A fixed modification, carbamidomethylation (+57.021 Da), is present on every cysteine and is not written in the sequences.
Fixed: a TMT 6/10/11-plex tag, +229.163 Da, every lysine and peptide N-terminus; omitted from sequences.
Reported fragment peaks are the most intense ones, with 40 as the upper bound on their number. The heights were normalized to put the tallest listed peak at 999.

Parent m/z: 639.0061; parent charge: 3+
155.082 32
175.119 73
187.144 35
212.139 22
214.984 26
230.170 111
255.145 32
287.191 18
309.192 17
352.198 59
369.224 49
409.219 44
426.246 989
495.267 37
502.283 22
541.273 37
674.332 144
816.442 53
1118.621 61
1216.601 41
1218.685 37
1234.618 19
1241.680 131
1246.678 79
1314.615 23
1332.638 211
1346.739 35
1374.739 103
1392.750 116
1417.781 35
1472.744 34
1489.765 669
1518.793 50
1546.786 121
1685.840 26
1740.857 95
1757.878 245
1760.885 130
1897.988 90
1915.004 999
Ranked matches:
1. GSQGDSKQQN(deam)GPPR (confidence 99%)
Elemental formula: C73[13C]8H133N23[15N]2O28
Monoisotopic mass: 1913.9961 Da
Precursor error: +0.2 ppm
Explained intensity: 76%
Source protein: PDZ and LIM domain protein 5 (PDLIM5, Q96HC4)
Organism: Homo sapiens
Measured neutral mass: 1913.996 Da
Peak identities:
ion	m/z
prec	1915.00
y4	426.25
b10	1489.77
b5	674.33
y9	1241.68
b11	1546.79
whole tag	230.17
b9	1374.74
b8	1246.68
y1	175.12
b7	1118.62
y3-NH3	352.20
a11	1518.79
y3	369.22
y4-NH3	409.22
y5	541.27
a8	1218.69
a9	1346.74
b10-NH3	1472.74
y2-NH3	255.15
GP internal	155.08
b3	502.28
b1	287.19

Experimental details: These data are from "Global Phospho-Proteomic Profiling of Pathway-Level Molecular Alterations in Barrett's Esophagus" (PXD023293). Species of origin: Homo sapiens. Enzymatic digestion was performed using trypsin. The spectra were recorded on Q Exactive HF-X. Note that fragments of known charge are reported as if singly charged.